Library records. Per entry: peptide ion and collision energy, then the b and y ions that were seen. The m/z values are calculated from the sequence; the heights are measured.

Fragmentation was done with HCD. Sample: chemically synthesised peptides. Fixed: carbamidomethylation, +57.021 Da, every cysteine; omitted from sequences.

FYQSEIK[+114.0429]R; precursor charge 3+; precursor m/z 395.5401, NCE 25
BEGIN PEAKS
175.119:46 y1
265.674:12 y3^2
311.139:36 b2
373.711:8 y5^2
417.257:100 y2
437.741:15 y6^2
439.198:18 b3
519.272:30 y7^2
526.230:11 b4
530.341:64 y3
655.272:12 b5
659.383:23 y4
746.416:93 y5
874.474:8 y6
END PEAKS

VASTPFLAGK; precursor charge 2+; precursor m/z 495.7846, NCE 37
BEGIN PEAKS
147.113:15 y1
171.113:70 b2
204.134:21 y2
258.145:28 b3
268.166:1 y5^2
275.171:61 y3
316.692:21 y6^2
388.255:49 y4
535.324:16 y5
632.377:100 y6
733.424:10 y7
787.435:46 b8
820.456:35 y8
891.493:21 y9
END PEAKS

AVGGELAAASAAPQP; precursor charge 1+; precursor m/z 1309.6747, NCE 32
BEGIN PEAKS
171.113:4 b2
244.129:5 y2
285.156:13 b4
341.182:100 y3
412.219:25 y4
414.198:24 b5
527.282:47 b6
570.288:83 y6
598.320:71 b7
641.325:50 y7
669.357:80 b8
740.394:46 b9
827.426:29 b10
898.463:19 b11
969.500:9 b12
END PEAKS

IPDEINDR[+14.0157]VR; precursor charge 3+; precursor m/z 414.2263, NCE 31
BEGIN PEAKS
175.119:8 y1
222.656:13 y3^2
337.191:2 y5^2
393.733:13 y6^2
444.304:6 y3
458.254:56 y7^2
515.767:95 y8^2
564.294:100 y9^2
END PEAKS

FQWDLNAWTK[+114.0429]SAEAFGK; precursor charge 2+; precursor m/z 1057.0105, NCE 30
BEGIN PEAKS
147.113:6 y1
204.134:26 y2
276.134:100 b2
351.203:32 y3
422.240:29 y4
462.214:13 b3
551.282:18 y5
577.241:20 b4
622.320:17 y6
690.325:12 b5
709.352:32 y7
804.367:5 b6
875.405:17 b7
919.447:13 y15^2
951.489:25 y8
1052.537:48 y9
1061.484:5 b8
1238.616:33 y10
1309.654:29 y11
1423.696:22 y12
1536.781:11 y13
1651.807:12 y14
1837.887:9 y15
END PEAKS

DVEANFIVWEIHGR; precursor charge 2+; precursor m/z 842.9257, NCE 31
BEGIN PEAKS
175.119:4 y1
215.103:30 b2
232.140:18 y2
344.145:33 b3
369.199:24 y3
415.182:15 b4
448.741:1 y7^2
482.283:21 y4
529.225:10 b5
578.817:4 y9^2
611.326:27 y5
635.838:5 y10^2
671.357:8 y11^2
676.294:32 b6
727.359:2 b12^2
735.878:10 y12^2
789.378:8 b7
797.405:82 y6
888.446:3 b8
896.474:100 y7
1009.558:70 y8
1074.526:2 b9
1156.626:39 y9
1270.669:36 y10
1341.706:20 y11
1453.711:3 b12
1470.749:7 y12
END PEAKS

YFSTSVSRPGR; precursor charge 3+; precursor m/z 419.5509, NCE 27
BEGIN PEAKS
175.119:1 y1
311.139:3 b2
329.193:2 y3
379.717:3 y7^2
430.241:7 y8^2
473.757:100 y9^2
547.291:42 y10^2
END PEAKS